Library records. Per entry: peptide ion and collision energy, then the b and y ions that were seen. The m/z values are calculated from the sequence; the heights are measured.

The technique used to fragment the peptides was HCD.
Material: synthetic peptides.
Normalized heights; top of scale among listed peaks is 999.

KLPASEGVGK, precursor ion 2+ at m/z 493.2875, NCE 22
204.134	20 [y2]
242.186	370 [b2]
360.224	20 [y4]
372.698	280 [y8 2+]
429.240	100 [y9 2+]
576.299	10 [y6]
647.336	20 [y7]
744.389	999 [y8]
782.441	20 [b8]
857.473	160 [y9]

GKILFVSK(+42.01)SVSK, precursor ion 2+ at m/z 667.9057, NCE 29
147.113	180 [y1]
186.124	639 [b2]
234.145	120 [y2]
299.208	470 [b3]
333.213	40 [y3]
339.195	10 [y6 2+]
412.292	300 [b4]
420.245	100 [y4]
462.263	10 [y8 2+]
559.360	180 [b5]
590.351	110 [y5]
639.395	30 [y11 2+]
677.383	440 [y6]
745.461	40 [b7]
776.451	500 [y7]
915.566	20 [b8]
923.520	999 [y8]
1002.598	20 [b9]
1036.604	889 [y9]
1149.688	390 [y10]

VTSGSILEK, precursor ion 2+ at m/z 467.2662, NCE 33
147.113	200 [y1]
201.123	290 [b2]
276.155	140 [y2]
345.177	140 [b4]
389.239	310 [y3]
502.324	80 [y4]
589.356	70 [y5]
646.377	240 [y6]
733.409	999 [y7]
834.457	500 [y8]